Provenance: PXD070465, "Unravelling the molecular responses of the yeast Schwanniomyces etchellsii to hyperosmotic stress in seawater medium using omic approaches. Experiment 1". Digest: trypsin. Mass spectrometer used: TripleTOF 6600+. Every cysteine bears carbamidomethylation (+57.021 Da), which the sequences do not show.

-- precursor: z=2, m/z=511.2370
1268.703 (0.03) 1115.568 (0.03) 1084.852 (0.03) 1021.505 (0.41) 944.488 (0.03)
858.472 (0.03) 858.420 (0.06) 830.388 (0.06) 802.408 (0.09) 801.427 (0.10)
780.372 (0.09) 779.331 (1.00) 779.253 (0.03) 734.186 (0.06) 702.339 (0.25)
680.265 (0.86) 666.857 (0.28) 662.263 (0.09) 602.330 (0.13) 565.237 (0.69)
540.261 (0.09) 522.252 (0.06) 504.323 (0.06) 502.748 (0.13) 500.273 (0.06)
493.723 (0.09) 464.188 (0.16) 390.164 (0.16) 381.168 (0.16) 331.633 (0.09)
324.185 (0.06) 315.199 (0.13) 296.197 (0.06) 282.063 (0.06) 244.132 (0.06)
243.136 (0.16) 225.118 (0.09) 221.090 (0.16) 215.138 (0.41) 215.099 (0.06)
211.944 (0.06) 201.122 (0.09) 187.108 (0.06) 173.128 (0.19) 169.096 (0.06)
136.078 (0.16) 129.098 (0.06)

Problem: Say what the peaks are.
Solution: 464.188: y3 +CER | 565.237: y4 +T | 680.265: y5 +D | 779.331: y6 +V | 390.164: y6²⁺ | 243.136: b2 +EI | 662.263: y5-H2O | 331.633: y5-H2O²⁺ | 381.168: y6-H2O²⁺ | 225.118: b2-H2O | 324.185: b3-H2O | 540.261: b5-H2O | 215.138: a2

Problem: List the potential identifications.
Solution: EIVDTCER
Confidence: 0.90

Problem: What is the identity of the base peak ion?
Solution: m/z 779.331 is labelled y6, which refers to the last 6 residues (VDTCER), charge 1+.

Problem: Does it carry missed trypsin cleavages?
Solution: None were missed.

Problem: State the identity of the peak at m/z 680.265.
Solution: You are looking at y5 at m/z 680.265, which corresponds to the last 5 residues (DTCER), charge 1+.